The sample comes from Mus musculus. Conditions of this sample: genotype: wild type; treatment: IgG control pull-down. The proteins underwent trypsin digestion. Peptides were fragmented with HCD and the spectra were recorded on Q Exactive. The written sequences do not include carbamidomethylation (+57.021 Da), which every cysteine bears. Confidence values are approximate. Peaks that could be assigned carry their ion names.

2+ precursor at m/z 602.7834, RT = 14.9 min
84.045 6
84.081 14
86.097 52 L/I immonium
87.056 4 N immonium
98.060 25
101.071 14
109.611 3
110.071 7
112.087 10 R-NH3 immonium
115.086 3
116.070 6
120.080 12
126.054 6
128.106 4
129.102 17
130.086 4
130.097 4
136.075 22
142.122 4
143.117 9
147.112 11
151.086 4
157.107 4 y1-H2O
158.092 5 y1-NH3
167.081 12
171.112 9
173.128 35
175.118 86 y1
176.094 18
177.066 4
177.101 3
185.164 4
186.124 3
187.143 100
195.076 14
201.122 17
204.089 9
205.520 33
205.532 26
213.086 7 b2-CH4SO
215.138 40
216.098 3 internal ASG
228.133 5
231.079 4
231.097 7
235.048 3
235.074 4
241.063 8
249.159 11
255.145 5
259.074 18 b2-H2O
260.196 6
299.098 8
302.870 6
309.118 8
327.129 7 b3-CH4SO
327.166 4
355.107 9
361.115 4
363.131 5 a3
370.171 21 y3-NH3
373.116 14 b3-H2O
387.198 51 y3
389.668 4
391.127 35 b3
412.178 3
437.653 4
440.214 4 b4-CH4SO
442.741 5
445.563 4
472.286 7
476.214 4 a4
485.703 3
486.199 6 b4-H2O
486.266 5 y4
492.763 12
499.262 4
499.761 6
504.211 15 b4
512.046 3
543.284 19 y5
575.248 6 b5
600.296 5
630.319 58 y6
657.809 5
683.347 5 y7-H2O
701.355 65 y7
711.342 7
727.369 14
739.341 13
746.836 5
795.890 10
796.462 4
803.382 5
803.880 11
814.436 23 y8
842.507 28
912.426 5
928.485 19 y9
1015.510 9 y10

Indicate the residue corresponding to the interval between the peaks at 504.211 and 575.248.
The step is 71.037; alanine (A) has residue mass 71.037 and matches it.

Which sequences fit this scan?
1. [Acetyl]-M[Oxidation]SNLASGVPDR	strong, 90%

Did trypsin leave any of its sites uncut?
The peptide contains none.

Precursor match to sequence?
Expected m/z 602.7850; deviation -2.6 ppm.

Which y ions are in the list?
y1, y3, y4, y5, y6, y7, y8, y9 and y10.